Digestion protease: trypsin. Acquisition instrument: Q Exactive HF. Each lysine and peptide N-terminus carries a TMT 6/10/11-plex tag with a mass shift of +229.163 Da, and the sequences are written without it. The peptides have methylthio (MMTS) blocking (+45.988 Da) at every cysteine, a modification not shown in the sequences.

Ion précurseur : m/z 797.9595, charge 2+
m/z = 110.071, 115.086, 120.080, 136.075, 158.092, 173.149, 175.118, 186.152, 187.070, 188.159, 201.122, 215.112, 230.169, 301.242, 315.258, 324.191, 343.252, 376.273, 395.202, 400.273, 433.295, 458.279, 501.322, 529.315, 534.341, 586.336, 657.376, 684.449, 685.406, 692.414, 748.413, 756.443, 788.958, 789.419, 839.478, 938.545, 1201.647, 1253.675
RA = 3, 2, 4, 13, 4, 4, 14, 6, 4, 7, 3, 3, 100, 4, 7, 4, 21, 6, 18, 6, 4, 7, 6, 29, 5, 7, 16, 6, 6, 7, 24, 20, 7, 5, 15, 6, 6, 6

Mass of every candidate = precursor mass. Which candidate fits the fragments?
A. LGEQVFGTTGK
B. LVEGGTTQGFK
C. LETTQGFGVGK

Selected: A, LGEQVFGTTGK. Compare the matched b and y ions: 11 for A, 3 for B and 3 for C.

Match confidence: firm, 99%
Ion assignments: 120.080 [F immonium], 230.169 [cleaved tag], 315.258 [a(1)], 343.252 [b(1)], 376.273 [y(1)], 400.273 [b(2)], 433.295 [y(2)], 501.322 [a(3)], 529.315 [b(3)], 534.341 [y(3)], 657.376 [b(4)], 692.414 [y(5)], 756.443 [b(5)], 788.958 [precursor-H2O 2+], 839.478 [y(6)], 938.545 [y(7)]